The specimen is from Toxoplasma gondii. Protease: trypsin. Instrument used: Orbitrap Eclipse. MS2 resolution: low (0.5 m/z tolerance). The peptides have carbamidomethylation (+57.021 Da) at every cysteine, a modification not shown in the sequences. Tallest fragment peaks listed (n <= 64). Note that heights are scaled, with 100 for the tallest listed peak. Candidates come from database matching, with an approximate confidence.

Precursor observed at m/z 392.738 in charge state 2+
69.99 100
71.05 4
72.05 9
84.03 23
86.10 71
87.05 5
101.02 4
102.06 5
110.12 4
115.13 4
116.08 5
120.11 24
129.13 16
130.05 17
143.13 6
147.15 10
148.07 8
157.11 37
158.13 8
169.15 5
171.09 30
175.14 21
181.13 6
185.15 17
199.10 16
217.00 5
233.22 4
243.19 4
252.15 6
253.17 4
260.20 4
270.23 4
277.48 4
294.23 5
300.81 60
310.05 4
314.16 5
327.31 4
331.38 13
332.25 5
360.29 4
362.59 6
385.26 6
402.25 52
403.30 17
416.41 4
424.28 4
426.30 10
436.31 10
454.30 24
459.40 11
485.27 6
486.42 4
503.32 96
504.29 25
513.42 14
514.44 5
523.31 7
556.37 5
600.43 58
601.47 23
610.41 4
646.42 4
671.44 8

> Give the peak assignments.
175.14 [y1 +R] | 331.38 [y3 +GV] | 402.25 [y4 +A] | 503.32 [y5 +T] | 252.15 [y5++] | 600.43 [y6 +P] | 300.81 [y6++] | 671.44 [y7 +A] | 185.15 [b2 +LA] | 454.30 [b5 +PTA] | 610.41 [b7 +GV] | 314.16 [y3-NH3] | 385.26 [y4-NH3] | 485.27 [y5-H2O] | 436.31 [b5-H2O] | 157.11 [a2] | 426.30 [a5] | 69.99 [imm. P] | 72.05 [imm. V] | 403.30 [y4 iso1] | 504.29 [y5 iso1] | 601.47 [y6 iso1]

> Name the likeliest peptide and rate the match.
1) LAPTAGVR | 0.99

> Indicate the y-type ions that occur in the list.
y1, y3, y4, y5, y6 and y7.

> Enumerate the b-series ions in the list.
b2, b5 and b7.

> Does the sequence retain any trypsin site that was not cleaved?
Zero.

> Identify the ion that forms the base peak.
m/z: 69.99 | Ion: imm. P | Description: the immonium ion of proline